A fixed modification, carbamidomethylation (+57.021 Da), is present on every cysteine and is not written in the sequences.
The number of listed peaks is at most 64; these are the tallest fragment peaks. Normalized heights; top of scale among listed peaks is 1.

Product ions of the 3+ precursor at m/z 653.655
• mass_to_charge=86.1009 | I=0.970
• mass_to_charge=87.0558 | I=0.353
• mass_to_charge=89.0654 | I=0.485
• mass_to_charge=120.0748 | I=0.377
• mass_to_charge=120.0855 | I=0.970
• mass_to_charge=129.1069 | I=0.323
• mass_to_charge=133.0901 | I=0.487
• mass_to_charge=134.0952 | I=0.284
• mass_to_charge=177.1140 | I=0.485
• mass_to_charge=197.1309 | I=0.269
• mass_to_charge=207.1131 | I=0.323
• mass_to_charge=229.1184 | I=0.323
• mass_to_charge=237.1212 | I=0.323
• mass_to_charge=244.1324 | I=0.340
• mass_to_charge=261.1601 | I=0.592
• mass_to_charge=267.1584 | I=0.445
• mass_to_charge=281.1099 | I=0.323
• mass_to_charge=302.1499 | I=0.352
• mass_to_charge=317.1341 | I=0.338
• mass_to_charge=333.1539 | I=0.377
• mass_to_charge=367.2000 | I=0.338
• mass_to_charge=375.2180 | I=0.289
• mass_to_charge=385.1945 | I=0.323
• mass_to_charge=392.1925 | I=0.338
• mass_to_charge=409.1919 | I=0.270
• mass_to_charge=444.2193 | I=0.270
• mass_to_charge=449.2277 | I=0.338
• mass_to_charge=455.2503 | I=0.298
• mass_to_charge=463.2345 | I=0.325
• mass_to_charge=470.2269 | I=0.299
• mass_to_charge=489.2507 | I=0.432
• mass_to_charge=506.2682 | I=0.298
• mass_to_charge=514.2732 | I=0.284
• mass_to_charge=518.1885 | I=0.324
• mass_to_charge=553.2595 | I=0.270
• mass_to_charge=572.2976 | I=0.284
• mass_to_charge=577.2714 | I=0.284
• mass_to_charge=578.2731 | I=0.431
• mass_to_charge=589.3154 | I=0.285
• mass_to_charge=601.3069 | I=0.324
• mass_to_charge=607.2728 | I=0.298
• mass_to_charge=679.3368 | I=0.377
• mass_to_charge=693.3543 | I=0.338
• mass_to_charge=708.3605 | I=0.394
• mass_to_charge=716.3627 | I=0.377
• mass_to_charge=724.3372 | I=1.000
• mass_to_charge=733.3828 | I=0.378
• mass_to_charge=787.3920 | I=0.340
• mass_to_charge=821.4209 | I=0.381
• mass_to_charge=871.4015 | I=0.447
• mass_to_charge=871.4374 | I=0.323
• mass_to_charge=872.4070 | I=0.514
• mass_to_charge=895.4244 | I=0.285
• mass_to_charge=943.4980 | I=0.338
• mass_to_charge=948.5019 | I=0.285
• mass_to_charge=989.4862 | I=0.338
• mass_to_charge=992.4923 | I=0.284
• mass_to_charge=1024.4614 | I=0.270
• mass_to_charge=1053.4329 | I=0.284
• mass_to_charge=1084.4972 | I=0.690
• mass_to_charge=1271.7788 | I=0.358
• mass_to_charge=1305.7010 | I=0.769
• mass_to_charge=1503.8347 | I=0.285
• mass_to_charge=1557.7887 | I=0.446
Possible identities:
  QLTYLNAANVFFNAMNK (secure, 99%)
Theoretical neutral mass: 1957.9720 Da; Explained intensity: 28%; Backbone bonds with an ion: 11 of 16; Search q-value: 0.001
What each peak is:
| m/z | ion |
|---|---|
| 724.3372 | y(6) |
| 1084.4972 | y(9) |
| 261.1601 | y(2) |
| 871.4015 | y(7) |
| 578.2731 | y(10)^2 |
| 733.3828 | b(6) |
| 333.1539 | int(FNA) |
| 716.3627 | b(6)-NH3 |
| 87.0558 | Imm-N |
| 244.1324 | y(2)-NH3 |
| 787.3920 | b(7)-NH3 |
| 989.4862 | b(9) |
| 392.1925 | y(3) |
| 463.2345 | y(4) |
| 506.2682 | b(4) |
| 577.2714 | y(5) |

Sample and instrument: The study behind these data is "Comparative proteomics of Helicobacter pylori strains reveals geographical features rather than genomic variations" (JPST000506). Sample details: organism: Helicobacter pylori. Protease: trypsin.